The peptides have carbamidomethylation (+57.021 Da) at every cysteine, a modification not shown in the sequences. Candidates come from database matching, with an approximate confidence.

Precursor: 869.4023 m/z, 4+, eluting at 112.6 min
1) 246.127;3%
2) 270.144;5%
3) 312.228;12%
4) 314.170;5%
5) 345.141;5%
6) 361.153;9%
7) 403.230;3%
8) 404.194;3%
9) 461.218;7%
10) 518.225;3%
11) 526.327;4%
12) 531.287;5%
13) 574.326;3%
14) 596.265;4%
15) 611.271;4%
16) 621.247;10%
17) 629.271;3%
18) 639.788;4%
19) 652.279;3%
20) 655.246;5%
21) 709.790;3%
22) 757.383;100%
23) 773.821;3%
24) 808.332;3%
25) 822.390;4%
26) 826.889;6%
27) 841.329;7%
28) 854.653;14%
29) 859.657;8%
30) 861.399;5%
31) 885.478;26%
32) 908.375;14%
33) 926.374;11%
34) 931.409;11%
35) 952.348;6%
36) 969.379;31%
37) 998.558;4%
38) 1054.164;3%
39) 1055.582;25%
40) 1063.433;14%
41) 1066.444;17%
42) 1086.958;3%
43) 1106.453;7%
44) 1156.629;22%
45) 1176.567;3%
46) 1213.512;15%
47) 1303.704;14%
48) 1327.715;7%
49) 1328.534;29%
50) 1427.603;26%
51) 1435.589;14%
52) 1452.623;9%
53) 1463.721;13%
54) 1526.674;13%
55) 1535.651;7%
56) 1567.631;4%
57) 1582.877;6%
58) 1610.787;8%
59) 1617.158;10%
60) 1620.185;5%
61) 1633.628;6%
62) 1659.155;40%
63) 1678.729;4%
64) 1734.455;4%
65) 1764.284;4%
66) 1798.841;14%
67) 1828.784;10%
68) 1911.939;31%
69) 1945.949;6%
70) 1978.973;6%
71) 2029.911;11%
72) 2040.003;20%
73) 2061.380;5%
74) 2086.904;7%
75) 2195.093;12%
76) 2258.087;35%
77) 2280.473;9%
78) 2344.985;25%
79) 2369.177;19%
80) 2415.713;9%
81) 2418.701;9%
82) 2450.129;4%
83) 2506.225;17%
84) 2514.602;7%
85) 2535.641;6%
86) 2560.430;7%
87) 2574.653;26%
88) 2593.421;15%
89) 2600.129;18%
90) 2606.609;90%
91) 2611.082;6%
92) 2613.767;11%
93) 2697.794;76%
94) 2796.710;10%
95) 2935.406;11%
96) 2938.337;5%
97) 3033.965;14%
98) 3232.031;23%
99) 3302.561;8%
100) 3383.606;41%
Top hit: (carb)-EGSSHNWQHITDQIGMFCFTGLKPEQVER [70%]
Neutral mass: 3473.580 Da
Ion assignments: TDQ internal at 345.141; y3 at 403.230; y4 at 531.287; b11-NH3²⁺ at 652.279; b6 at 655.246; b12-NH3²⁺ at 709.790; y6 at 757.383; b13-NH3²⁺ at 773.821; b7 at 841.329; y7 at 885.478; b8-NH3 at 952.348; b8 at 969.379; y8 at 998.558; y9 at 1055.582; b9 at 1106.453; y10 at 1156.629; y20-NH3²⁺ at 1176.567; y11 at 1303.704; b12 at 1435.589; y12 at 1463.721; y13 at 1610.787; y15 at 1798.841; y16 at 1911.939; y17 at 2040.003; y20 at 2369.177; y21 at 2506.225; y28 at 3302.561

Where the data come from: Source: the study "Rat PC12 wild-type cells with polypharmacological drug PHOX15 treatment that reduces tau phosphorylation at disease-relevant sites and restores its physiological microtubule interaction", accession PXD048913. Species: Rattus norvegicus. Digest: trypsin. Acquisition instrument: Q Exactive.